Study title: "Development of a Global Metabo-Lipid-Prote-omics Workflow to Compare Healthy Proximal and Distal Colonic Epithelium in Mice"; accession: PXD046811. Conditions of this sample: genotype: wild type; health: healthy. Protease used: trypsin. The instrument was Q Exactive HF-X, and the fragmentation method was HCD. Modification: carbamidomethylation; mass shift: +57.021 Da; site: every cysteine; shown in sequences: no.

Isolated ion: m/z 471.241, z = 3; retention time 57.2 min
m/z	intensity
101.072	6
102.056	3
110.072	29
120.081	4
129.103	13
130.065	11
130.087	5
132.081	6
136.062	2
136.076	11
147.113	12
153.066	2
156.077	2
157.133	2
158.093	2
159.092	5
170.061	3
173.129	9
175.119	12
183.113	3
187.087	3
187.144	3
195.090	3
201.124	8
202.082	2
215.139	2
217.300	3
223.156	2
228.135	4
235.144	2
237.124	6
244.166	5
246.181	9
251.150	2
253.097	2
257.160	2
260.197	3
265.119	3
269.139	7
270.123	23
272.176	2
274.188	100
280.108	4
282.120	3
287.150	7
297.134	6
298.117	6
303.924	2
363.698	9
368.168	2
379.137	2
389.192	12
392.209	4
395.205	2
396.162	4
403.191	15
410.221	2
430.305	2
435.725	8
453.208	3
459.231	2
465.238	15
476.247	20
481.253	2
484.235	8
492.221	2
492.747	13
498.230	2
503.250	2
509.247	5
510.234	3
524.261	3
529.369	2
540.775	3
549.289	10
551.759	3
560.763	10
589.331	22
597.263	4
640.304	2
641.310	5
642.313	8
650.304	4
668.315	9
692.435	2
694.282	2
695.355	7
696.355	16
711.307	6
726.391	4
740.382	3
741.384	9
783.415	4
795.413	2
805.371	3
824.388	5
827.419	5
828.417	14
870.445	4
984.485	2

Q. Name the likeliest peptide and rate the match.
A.
  QWLNSGHISDVR | almost certain

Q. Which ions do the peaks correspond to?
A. 101.072 a1 | 110.072 imm H | 158.093 y1-NH3 | 159.092 imm W | 173.129 IS-CO internal | 175.119 y1 | 183.113 IS-H2O internal | 195.090 GH internal | 201.124 IS internal | 202.082 NS internal | 223.156 HI-CO internal | 228.135 LN internal | 251.150 HI internal | 257.160 y2-NH3 | 274.188 y2 | 282.120 SGH internal | 287.150 a2 | 297.134 b2-H2O | 298.117 b2-NH3 | 363.698 y6(2+) | 392.209 y7(2+) | 395.205 SGHI internal | 396.162 NSGH internal | 403.191 b7-H2O(2+) | 410.221 b3-H2O | 435.725 y8(2+) | 453.208 HISD internal | 465.238 p-H2O(3+) | 476.247 y4 | 484.235 y9-NH3(2+) | 492.747 y9(2+) | 503.250 b9-H2O(2+) | 524.261 b4-H2O | 540.775 y10-NH3(2+) | 549.289 y10(2+) | 560.763 b10-H2O(2+) | 589.331 y5 | 668.315 b6-H2O | 726.391 y6 | 783.415 y7 | 805.371 b7-H2O | 870.445 y8 | 984.485 y9

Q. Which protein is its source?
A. Protein phosphatase 1 regulatory subunit 12A (Ppp1r12a, Q9DBR7), residues 183 to 194.

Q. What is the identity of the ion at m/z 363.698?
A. m/z 363.698 = y6(2+); the last 6 residues (HISDVR), charge 2+.

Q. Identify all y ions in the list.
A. y1, y2, y4, y5, y6, y7, y8, y9 and y10.